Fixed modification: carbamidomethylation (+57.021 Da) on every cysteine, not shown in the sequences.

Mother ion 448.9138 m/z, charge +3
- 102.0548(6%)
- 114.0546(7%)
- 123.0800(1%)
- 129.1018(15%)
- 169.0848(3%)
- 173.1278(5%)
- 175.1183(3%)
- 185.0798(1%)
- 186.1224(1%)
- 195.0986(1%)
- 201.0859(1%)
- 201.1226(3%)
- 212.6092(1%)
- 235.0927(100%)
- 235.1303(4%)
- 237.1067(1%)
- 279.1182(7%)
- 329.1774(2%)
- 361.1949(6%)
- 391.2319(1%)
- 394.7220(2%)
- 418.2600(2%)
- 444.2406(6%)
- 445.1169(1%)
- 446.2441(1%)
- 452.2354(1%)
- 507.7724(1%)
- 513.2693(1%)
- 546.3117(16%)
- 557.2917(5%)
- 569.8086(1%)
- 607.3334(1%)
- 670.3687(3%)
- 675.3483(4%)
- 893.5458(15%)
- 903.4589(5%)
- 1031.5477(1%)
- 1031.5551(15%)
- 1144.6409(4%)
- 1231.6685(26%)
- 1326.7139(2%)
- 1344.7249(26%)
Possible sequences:
#1 (ac)-ASLKDLEGKWR: confident, 99%
Formula: C60H97N17O18
Share of listed intensity explained: 45%
Bond coverage: 9 of 10
Protein: Fatty acid-binding protein 5 (Fabp5, Q05816)
Taxon: Mus musculus
Precursor neutral mass: 1343.720 Da
Identified fragments:
- 102.0548(6%) (immonium E)
- 114.0546(7%) (b1)
- 123.0800(1%) (?)
- 129.1018(15%) (?)
- 169.0848(3%) (?)
- 173.1278(5%) (?)
- 175.1183(3%) (y1)
- 185.0798(1%) (?)
- 186.1224(1%) (?)
- 195.0986(1%) (?)
- 201.0859(1%) (b2)
- 201.1226(3%) (?)
- 212.6092(1%) (?)
- 235.0927(100%) (?)
- 235.1303(4%) (?)
- 237.1067(1%) (?)
- 279.1182(7%) (?)
- 329.1774(2%) (y5-H2O 2+)
- 361.1949(6%) (y2)
- 391.2319(1%) (?)
- 394.7220(2%) (y6 2+)
- 418.2600(2%) (?)
- 444.2406(6%) (int SLKD)
- 445.1169(1%) (?)
- 446.2441(1%) (?)
- 452.2354(1%) (y7 2+)
- 507.7724(1%) (y8-NH3 2+)
- 513.2693(1%) (?)
- 546.3117(16%) (y4)
- 557.2917(5%) (b5)
- 569.8086(1%) (?)
- 607.3334(1%) (y10-H2O 2+)
- 670.3687(3%) (b6)
- 675.3483(4%) (y5)
- 893.5458(15%) (?)
- 903.4589(5%) (y7)
- 1031.5477(1%) (?)
- 1031.5551(15%) (y8)
- 1144.6409(4%) (y9)
- 1231.6685(26%) (y10)
- 1326.7139(2%) (?)
- 1344.7249(26%) (precursor)

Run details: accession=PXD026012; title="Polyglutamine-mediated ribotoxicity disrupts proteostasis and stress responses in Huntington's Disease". Organisms in this study: Homo sapiens and Mus musculus. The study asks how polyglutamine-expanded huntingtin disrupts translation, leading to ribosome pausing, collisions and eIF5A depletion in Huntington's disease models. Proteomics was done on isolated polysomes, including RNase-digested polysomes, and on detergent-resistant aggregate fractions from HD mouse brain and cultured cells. Experimental condition: method: HCD, Orbitrap MS/MS peak list (MaxQuant). Digested with trypsin. Charge deconvolution was applied to those fragments whose charge was readable.